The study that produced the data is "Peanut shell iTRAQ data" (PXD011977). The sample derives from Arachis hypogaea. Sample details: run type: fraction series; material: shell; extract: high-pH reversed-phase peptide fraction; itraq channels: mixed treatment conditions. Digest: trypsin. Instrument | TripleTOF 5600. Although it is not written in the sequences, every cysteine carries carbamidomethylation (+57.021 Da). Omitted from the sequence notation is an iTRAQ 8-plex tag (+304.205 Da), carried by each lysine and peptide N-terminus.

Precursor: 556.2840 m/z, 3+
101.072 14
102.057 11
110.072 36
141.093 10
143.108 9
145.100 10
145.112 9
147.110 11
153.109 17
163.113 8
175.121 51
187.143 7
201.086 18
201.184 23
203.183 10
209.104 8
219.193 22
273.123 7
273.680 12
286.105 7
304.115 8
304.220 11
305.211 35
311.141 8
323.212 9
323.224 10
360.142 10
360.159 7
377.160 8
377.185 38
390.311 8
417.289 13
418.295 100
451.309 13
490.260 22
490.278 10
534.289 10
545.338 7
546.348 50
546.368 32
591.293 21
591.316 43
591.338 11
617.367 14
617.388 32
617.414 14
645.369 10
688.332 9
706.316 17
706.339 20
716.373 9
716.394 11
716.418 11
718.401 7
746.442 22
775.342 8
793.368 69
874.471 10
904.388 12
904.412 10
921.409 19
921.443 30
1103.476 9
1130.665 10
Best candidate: IQAEQSDTISDR (confidence 99%)
Mods: only the fixed ones
Formula: C61[13C]7H115N20[15N]O27
Explained intensity: 53%
Bonds covered: 10 of 11
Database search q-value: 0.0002
Precursor neutral mass: 1665.830 Da
Residues whose order the peaks leave open: S10-D11
Assigned peaks:
ion	m/z
y1	175.12
y3	377.19
y4	490.26
y5	591.32
y6	706.34
y7	793.37
y8	921.44
b1	418.30
b2	546.35
b3	617.39
b4	746.44
y2-NH3	273.12
y6-H2O	688.33
y8-NH3	904.41
y10-H2O	1103.48
int(AE)	201.09
int(SDT-H2O)	286.11
int(SDT)	304.12
imm. Q	101.07
imm. E	102.06
tag ion	305.21